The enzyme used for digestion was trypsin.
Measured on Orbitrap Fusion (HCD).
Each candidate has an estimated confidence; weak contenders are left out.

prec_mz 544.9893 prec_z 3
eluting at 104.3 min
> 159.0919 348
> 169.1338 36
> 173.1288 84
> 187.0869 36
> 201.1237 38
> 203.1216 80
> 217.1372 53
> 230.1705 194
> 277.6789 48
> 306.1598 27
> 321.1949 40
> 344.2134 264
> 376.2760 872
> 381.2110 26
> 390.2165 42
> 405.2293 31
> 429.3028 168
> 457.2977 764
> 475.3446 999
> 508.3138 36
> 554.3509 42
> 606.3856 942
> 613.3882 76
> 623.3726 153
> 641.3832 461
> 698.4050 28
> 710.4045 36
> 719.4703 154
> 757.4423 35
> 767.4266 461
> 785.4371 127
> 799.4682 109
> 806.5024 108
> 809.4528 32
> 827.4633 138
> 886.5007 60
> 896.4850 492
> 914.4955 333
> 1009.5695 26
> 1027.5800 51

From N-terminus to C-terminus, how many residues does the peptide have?
Residue count: 10.

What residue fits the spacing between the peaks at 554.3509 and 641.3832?
The gap equals 87.0323 and corresponds to serine (S), which has a residue mass of 87.0320.

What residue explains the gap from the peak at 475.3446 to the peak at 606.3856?
Measured gap 131.0410 versus residue mass 131.0405: a match to methionine (M).

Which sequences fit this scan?
[TMT6plex]-NLPSWSIMVK[TMT6plex] - firm, 99%

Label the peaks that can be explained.
475.3446 y2 | 606.3856 y3 | 376.2760 y1 | 457.2977 b2 | 896.4850 b6-H2O | 641.3832 b4 | 159.0919 imm. W | 914.4955 b6 | 344.2134 b1 | 230.1705 tag ion | 429.3028 a2 | 719.4703 y4 | 623.3726 b4-H2O | 827.4633 b5 | 799.4682 a5 | 806.5024 y5 | 173.1288 int(SI-CO) | 613.3882 a4 | 886.5007 a6 | 1027.5800 b7 | 554.3509 b3 | 201.1237 int(SI) | 809.4528 b5-H2O | 1009.5695 b7-H2O

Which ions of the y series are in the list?
y1, y2, y3, y4 and y5.

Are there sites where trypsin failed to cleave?
No site was missed.